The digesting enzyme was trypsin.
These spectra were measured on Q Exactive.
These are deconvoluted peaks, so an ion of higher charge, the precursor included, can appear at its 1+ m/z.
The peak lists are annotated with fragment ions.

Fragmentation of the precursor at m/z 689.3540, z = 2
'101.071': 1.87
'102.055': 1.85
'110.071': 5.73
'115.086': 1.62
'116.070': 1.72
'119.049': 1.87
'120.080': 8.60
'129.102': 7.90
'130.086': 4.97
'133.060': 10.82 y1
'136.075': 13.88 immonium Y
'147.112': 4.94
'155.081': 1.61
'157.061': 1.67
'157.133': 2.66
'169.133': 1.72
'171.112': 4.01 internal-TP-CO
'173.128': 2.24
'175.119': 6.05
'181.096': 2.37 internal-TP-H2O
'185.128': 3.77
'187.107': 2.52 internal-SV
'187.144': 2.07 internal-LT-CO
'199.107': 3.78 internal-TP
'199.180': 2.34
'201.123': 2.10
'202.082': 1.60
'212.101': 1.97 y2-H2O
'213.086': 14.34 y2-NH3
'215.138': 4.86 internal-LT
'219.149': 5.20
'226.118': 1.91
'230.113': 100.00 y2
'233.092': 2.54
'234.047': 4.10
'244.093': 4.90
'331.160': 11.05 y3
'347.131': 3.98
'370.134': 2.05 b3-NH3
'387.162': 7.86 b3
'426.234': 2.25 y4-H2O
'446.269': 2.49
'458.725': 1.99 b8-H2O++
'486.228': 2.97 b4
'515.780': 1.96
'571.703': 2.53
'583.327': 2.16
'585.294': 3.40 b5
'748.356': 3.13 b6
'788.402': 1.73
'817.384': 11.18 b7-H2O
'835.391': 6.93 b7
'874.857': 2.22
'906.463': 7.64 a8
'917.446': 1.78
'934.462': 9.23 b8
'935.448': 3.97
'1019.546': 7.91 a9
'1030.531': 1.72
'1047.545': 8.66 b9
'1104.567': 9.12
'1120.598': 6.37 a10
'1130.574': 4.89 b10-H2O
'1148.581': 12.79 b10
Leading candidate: RDDVVYSVLTPN
Confidence in the match: 99%
Mods: none
Molecular formula: C60H96N16O21
Theoretical neutral mass: 1376.6936 Da
Precursor error: -0.1 ppm
Bond coverage: 9 of 11
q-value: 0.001
Measured neutral mass: 1376.693 Da
Peptide ends: one end was not made by the enzyme
Order not shown by the fragments: R1-D3